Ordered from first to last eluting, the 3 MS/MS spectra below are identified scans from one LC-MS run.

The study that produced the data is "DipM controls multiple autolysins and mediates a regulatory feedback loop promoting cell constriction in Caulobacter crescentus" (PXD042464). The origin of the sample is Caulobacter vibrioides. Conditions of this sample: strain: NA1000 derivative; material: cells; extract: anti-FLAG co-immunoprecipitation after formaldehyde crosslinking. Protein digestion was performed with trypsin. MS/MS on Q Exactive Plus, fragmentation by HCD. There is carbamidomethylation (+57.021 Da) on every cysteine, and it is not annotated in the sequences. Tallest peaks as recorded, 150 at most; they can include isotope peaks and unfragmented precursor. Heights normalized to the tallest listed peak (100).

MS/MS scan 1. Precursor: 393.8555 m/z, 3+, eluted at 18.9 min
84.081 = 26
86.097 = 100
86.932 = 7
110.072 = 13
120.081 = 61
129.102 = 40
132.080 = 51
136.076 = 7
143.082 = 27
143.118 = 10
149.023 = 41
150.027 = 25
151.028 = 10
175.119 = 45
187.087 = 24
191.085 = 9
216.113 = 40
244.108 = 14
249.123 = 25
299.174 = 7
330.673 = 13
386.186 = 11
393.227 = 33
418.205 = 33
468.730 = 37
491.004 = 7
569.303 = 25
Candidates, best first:
1. GWFENKGGER [good, 90%]
Elemental formula: C52H74N16O16; Precursor error: -1.9 ppm; Backbone bonds with an ion: 4 of 9; Protein: Transcription termination/antitermination protein NusA (nusA, A0A0H3C3M7)
Ions assigned: 84.081 imm K-NH3; 120.081 imm F; 175.119 y1+; 216.113 a2+; 244.108 b2+; 330.673 y6++; 418.205 y4+; 468.730 y8++

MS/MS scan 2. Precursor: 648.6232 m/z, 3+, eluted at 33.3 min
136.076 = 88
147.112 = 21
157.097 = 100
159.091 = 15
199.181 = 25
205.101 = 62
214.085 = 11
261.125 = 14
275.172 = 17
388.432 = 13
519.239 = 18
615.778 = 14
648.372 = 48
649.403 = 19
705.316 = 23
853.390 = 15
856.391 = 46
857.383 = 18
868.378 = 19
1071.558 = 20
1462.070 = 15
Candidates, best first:
1. TMFRPEEGGAYWDEQK [good, 90%]
Elemental formula: C86H122N22O28S; Precursor error: -2.2 ppm; Backbone bonds with an ion: 6 of 15; Protein: Pyocin large subunit family protein (CCNA_03826, A0A0H3CE66)
Ions assigned: 136.076 imm Y; 147.112 y1+; 159.091 imm W; 205.101 a2+; 275.172 y2+; 519.239 y4+; 705.316 y5+; 856.391 y14++; 868.378 y6+

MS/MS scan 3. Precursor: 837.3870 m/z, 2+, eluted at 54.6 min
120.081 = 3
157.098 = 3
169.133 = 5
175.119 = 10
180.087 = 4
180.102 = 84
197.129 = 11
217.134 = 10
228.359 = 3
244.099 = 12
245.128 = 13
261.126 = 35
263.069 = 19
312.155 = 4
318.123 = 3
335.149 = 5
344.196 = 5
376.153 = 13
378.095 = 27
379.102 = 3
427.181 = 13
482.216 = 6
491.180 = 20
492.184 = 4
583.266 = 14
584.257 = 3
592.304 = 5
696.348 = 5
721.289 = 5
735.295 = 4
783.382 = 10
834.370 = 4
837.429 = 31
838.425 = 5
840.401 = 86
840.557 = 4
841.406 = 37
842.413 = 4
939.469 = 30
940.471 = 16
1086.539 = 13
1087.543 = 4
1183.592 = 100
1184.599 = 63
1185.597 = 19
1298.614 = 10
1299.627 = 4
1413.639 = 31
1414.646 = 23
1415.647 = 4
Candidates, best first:
1. IM[Oxidation]DDPFVGSLTFCR [firm, 99%]
Elemental formula: C73H112N18O23S2; Precursor error: +0.3 ppm; Backbone bonds with an ion: 12 of 13; Protein: Elongation factor G (fusA, B8H414)
Ions assigned: 120.081 imm F; 157.098 int VG; 175.119 y1+; 197.129 b2-CH4SO+; 217.134 int PF-CO; 245.128 int PF; 261.126 b2+; 263.069 int M[Oxidation]D; 312.155 b3-CH4SO+; 318.123 y2-NH3+; 335.149 y2+; 344.196 int PFV; 376.153 b3+; 378.095 int M[Oxidation]DD; 427.181 b4-CH4SO+; 482.216 y3+; 491.180 b4+; 492.184 b4+ iso1; 583.266 y4+; 592.304 y10++; 696.348 y5+; 735.295 b6+; 783.382 y6+; 834.370 b7+; 840.401 y7+; 841.406 y7+ iso1; 842.413 y7+ iso2; 939.469 y8+; 940.471 y8+ iso1; 1086.539 y9+; 1087.543 y9+ iso1; 1183.592 y10+; 1184.599 y10+ iso1; 1185.597 y10+ iso2; 1298.614 y11+; 1299.627 y11+ iso1; 1413.639 y12+; 1414.646 y12+ iso1; 1415.647 y12+ iso2